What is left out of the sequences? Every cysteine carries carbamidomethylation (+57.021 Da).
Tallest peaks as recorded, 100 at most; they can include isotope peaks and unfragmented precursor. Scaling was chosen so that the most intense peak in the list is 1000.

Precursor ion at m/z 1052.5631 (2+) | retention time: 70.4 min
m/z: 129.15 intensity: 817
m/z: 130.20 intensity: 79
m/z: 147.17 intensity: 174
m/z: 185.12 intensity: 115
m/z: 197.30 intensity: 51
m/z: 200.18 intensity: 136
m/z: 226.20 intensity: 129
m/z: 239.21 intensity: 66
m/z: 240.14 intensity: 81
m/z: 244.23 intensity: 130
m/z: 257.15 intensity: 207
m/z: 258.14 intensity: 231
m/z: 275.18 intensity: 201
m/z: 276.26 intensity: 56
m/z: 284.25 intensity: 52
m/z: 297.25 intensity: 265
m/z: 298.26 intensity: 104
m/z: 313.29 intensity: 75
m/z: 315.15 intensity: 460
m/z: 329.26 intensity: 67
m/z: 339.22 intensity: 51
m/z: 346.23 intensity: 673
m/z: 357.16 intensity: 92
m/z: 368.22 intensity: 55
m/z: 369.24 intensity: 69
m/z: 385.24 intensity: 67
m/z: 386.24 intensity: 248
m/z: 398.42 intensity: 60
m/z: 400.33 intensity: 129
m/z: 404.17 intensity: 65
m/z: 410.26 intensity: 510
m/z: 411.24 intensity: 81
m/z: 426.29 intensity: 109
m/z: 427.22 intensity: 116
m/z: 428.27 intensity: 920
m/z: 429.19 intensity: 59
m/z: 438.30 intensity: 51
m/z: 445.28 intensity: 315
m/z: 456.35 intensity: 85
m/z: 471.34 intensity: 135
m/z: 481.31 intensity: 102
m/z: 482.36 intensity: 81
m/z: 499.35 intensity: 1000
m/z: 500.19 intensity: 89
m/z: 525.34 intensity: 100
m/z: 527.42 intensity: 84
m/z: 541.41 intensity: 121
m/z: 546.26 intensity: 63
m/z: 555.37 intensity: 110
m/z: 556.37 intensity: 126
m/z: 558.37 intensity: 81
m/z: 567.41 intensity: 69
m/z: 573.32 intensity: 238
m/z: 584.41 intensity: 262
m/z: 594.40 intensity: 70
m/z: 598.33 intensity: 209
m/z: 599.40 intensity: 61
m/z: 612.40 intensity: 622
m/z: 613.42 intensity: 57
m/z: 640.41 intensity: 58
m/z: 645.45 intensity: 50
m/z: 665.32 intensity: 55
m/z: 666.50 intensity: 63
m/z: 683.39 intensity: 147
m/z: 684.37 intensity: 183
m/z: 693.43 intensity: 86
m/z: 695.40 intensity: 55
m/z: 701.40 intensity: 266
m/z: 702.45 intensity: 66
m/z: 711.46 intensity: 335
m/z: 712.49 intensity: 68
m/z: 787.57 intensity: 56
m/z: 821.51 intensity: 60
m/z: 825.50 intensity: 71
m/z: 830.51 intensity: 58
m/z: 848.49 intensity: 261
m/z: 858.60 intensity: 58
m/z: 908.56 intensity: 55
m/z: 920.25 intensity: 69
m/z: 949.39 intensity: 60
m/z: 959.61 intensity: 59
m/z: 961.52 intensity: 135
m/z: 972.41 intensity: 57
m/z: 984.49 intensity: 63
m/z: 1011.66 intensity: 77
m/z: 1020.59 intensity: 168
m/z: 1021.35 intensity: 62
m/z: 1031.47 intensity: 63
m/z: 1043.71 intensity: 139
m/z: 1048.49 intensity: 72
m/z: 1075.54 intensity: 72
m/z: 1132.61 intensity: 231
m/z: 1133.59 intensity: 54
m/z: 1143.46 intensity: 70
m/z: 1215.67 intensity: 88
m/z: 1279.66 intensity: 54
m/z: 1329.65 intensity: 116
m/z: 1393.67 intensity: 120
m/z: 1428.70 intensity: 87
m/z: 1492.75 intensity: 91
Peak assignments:
* 129.15 = y1-H2O
* 147.17 = y1
* 257.15 = y2-H2O
* 258.14 = y2-NH3
* 275.18 = y2
* 297.25 = b3-H2O
* 315.15 = b3
* 329.26 = y3-NH3
* 346.23 = y3
* 400.33 = a4
* 410.26 = b4-H2O
* 427.22 = y4-H2O
* 428.27 = b4
* 429.19 = b4 isotope
* 445.28 = y4
* 471.34 = a5
* 481.31 = b5-H2O
* 499.35 = b5
* 500.19 = b5 isotope
* 555.37 = y5-H2O
* 556.37 = y5-NH3
* 573.32 = y5
* 584.41 = a6
* 594.40 = b6-H2O
* 612.40 = b6
* 613.42 = b6 isotope
* 640.41 = y11^2+
* 683.39 = y6-H2O or a7
* 684.37 = y6-NH3
* 693.43 = b7-H2O
* 701.40 = y6
* 702.45 = y6 isotope
* 711.46 = b7
* 712.49 = b7 isotope
* 825.50 = b8
* 848.49 = y7
* 959.61 = y17^2+
* 961.52 = y8
* 972.41 = b9
* 1011.66 = b10-H2O
* 1043.71 = precursor-H2O^2+
* 1075.54 = y9
* 1132.61 = y10
* 1133.59 = y10 isotope
* 1143.46 = b11
* 1279.66 = y11
* 1393.67 = y12
* 1492.75 = y13
Assignment: ADKIAIVNM[+15.9949]GNLFQQVAQK [0.99]
PTMs: oxidation on M9
Elemental formula: C92H154N26O28S
Calculated monoisotopic mass: 2103.1147 Da
Backbone bonds with an ion: 17 of 18
Observed mass: 2103.112 Da
Termini: one end was not made by the enzyme

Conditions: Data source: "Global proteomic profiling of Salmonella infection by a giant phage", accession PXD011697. The sample: organism: Salmonella enterica serovar Typhimurium; material: cells; medium: M9CA medium with glucose. Enzyme used for proteolysis: trypsin. Spectrometer: Orbitrap Fusion Lumos. Fragment tolerance: 0.5 m/z.